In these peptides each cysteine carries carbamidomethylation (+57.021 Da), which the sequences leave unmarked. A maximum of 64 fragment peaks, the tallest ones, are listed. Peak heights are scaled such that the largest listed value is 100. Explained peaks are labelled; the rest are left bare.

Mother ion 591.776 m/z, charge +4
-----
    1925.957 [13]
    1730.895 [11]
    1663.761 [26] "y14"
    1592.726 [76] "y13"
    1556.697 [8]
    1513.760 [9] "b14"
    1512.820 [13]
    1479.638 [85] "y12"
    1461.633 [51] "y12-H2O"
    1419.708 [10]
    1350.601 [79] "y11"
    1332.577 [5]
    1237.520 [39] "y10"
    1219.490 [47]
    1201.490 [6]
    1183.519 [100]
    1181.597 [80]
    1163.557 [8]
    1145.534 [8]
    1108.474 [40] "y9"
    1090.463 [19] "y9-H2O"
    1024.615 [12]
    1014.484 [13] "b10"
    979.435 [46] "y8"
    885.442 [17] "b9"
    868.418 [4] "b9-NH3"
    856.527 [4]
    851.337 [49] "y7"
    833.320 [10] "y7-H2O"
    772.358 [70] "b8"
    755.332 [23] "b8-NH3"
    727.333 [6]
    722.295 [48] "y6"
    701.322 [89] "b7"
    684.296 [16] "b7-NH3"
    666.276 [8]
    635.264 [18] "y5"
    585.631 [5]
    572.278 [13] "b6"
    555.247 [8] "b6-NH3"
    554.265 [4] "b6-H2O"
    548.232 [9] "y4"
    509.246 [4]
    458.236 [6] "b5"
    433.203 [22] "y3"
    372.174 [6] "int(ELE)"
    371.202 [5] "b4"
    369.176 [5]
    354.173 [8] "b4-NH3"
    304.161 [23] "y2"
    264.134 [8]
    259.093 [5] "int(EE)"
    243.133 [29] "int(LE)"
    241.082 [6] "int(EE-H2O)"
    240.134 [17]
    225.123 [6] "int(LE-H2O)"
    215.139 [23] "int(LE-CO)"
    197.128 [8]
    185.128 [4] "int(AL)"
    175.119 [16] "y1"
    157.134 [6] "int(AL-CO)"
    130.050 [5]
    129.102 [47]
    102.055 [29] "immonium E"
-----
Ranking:
1. KGGQSNEALELEEKESSDEER	99%
PTMs: none
Share of listed intensity explained: 71%
Taxon: Mus musculus
Stretches of unproven order: K1-Q4

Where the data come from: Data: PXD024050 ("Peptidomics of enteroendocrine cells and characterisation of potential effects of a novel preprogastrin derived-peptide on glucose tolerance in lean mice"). The specimen is from Mus musculus. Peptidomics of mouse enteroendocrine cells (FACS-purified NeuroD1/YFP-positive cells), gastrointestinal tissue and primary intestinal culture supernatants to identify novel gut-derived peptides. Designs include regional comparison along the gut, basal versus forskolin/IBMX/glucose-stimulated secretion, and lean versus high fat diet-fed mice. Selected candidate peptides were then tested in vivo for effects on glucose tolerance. No protease step here; the peptides were measured undigested. MS/MS acquired on Q Exactive.